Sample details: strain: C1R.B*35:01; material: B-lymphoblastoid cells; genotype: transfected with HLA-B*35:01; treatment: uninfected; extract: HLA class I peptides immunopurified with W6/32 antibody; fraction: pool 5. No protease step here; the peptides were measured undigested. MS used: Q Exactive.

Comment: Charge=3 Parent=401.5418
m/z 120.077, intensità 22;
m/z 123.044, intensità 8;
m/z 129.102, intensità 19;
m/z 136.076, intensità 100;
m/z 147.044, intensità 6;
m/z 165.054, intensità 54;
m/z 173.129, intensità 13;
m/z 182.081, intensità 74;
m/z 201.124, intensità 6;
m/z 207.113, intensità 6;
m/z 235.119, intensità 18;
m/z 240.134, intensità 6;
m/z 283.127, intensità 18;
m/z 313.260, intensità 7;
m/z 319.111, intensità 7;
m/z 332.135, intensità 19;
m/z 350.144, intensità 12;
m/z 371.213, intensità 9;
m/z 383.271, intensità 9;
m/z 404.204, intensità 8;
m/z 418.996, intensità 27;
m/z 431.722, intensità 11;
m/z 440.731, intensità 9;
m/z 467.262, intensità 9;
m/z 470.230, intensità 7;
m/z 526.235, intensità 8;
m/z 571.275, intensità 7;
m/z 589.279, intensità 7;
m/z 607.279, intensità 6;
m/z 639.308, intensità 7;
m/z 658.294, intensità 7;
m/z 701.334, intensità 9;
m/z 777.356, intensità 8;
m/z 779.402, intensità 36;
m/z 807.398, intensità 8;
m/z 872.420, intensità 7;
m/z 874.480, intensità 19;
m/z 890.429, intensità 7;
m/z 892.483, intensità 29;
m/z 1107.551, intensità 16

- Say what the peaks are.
  136.08 → imm. Y
173.13 → internal SI-28
182.08 → y1
201.12 → internal SI
235.12 → b2
283.13 → y2
332.14 → b3-18
350.14 → b3
404.20 → b7^2+
589.28 → b5-18
607.28 → b5
779.40 → a7
807.40 → b7

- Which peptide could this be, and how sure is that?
  HPDEKSIITY
Probability: 0.99